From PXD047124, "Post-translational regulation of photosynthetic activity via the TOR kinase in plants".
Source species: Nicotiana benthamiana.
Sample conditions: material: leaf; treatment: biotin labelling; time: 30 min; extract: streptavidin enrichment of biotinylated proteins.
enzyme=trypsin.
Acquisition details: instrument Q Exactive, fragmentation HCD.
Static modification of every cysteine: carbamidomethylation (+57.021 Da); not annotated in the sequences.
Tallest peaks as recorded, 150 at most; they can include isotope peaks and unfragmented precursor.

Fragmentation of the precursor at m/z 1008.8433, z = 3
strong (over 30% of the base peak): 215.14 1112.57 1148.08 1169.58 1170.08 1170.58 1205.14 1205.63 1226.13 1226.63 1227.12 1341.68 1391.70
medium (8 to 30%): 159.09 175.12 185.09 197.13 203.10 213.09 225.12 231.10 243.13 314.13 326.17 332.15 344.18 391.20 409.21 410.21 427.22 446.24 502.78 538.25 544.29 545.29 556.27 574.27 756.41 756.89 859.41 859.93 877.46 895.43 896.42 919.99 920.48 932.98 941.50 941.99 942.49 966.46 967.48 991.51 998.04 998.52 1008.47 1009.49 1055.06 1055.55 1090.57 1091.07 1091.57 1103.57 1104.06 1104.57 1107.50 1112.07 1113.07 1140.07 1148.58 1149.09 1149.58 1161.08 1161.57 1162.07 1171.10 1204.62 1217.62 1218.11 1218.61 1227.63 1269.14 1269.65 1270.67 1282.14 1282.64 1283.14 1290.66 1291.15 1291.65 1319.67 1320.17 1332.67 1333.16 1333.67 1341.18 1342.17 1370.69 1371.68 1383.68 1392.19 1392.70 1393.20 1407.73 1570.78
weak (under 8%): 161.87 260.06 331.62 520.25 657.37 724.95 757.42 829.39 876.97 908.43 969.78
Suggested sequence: ELTTEIDNNIEQISSYK[Carbamyl]SEITELRR
Chance of being right: 0.85
Mods: carbamylation on K17; Mass error: +1.1 ppm; Matched intensity: 56%; Bond coverage: 12 of 24; Protein: Keratin, type I cytoskeletal 10 (KRT10, P13645); Residues: 346-370; Observed mass: 3023.508 Da; Residues the ladder does not order: E1-L2, Q12-I13, S14-R24
Explained peaks: 175.12 y1, 213.09 internal-TE-H2O, 215.14 a2, 225.12 b2-H2O, 231.10 internal-TE, 243.13 b2, 314.13 internal-TTE-H2O, 326.17 b3-H2O, 332.15 internal-TTE, 344.18 b3, 427.22 b4-H2O, 556.27 b5-H2O, 574.27 b5, 657.37 y5-NH3, 756.41 y12(2+), 876.97 y14(2+), 932.98 y15-NH3(2+), 941.50 y15(2+), 941.99 y15(2+) 13C, 942.49 y15(2+) 13C2, 998.04 y16(2+), 1055.06 y17(2+), 1103.57 y18-NH3(2+), 1104.06 y18-NH3(2+) 13C, 1104.57 y18-NH3(2+) 13C2, 1112.07 y18(2+), 1112.57 y18(2+) 13C, 1113.07 y18(2+) 13C2, 1161.08 y19-NH3(2+), 1161.57 y19-NH3(2+) 13C, 1162.07 y19-NH3(2+) 13C2, 1169.58 y19(2+), 1170.08 y19(2+) 13C, 1170.58 y19(2+) 13C2, 1217.62 y20-NH3(2+), 1226.13 y20(2+), 1226.63 y20(2+) 13C, 1227.12 y20(2+) 13C2, 1282.14 y21-NH3(2+), 1282.64 y21-NH3(2+) 13C, 1283.14 y21-NH3(2+) 13C2, 1290.66 y21(2+), 1332.67 y22-NH3(2+), 1333.16 y22-NH3(2+) 13C, 1333.67 y22-NH3(2+) 13C2, 1341.18 y22(2+), 1341.68 y22(2+) 13C, 1342.17 y22(2+) 13C2, 1391.70 y23(2+), 1392.19 y23(2+) 13C, 1392.70 y23(2+) 13C2, 1393.20 y23(2+) 13C3, 1407.73 y11-NH3